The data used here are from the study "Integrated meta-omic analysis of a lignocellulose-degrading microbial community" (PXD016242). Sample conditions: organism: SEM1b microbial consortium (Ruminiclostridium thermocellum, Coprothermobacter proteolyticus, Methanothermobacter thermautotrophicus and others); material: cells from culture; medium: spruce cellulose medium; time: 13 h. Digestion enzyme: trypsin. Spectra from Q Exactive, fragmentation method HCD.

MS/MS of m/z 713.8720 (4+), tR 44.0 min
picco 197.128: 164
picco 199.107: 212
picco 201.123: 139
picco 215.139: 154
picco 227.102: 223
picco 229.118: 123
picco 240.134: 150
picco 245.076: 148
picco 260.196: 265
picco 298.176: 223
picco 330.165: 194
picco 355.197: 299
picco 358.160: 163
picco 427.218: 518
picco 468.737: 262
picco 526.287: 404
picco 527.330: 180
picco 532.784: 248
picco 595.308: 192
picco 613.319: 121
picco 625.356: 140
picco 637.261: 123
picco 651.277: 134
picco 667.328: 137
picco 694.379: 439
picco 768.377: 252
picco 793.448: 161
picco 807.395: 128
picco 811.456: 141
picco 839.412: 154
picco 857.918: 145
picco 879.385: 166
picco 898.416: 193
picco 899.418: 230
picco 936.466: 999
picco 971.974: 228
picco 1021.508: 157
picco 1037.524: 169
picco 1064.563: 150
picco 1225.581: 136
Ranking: {"VPTLDVSVVDLTC[Trioxidation]RLEKPATYDEIK": "highly likely, 85%"}
Monoisotopic mass: 2851.4525 Da
Precursor error: +2.2 ppm
Cleavages seen: 14 of 24
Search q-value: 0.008
Precursor neutral mass: 2851.459 Da
Order not fixed by the main ion series: V1-P2, L4-D5, S7-V8, D10-L11, C13-E16, Y21-E23, I24-K25
Peak annotations: 260.196 = y2, 667.328 = y5, 768.377 = y6, 839.412 = y7, 936.466 = y8, 468.737 = y8^2, 1064.563 = y9, 532.784 = y9^2, 807.395 = y13^2, 857.918 = y14^2, 971.974 = y16^2, 1021.508 = y17^2, 197.128 = b2, 298.176 = b3, 526.287 = b5, 625.356 = b6, 811.456 = b8, 694.379 = b7-H2O, 793.448 = b8-H2O, 199.107 = internal PT, 201.123 = internal LD-CO, 215.139 = internal TL, 229.118 = internal LD, 245.076 = internal DE, 330.165 = internal TLD, 355.197 = internal EKP, 358.160 = internal DEI, 427.218 = internal PTLD, 527.330 = internal RLEK, 613.319 = internal PTLDVS